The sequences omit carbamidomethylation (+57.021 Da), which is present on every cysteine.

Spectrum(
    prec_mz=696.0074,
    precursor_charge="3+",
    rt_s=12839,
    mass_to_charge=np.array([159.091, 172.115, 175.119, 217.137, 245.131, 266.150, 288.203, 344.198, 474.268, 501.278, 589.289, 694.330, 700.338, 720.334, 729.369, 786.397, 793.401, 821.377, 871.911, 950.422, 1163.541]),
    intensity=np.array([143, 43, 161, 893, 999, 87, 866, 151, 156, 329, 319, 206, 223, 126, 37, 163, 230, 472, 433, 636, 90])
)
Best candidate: MLVPPAWQNVETMDADLR
Probability: 99%
Next best: n/a
Mods: none
Monoisotopic mass: 2085.0023 Da
Precursor mass error: -0.9 ppm
Bonds covered: 10 of 17
From protein: Glutamate synthase [NADPH] large chain (gltB, Q88CV4)
Organism: Pseudomonas putida
Assignments: y1 175.12 | y2 288.20 | y4 474.27 | y5 589.29 | y6 720.33 | y7 821.38 | y8 950.42 | y10 1163.54 | y15^2 871.91 | b2 245.13 | b3 344.20 | a2 217.14 | PPA internal 266.15 | PPAWQN internal 694.33 | imm W 159.09

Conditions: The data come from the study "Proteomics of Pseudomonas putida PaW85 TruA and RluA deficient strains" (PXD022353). The sample comes from Pseudomonas putida KT2440. Recorded for this sample: strain: PaW85 (KT2440 isogenic); material: whole cells; genotype: wild type; medium: M9 glucose + casamino acids; time: mid-log phase. Digestion: trypsin. Recorded on LTQ Orbitrap XL.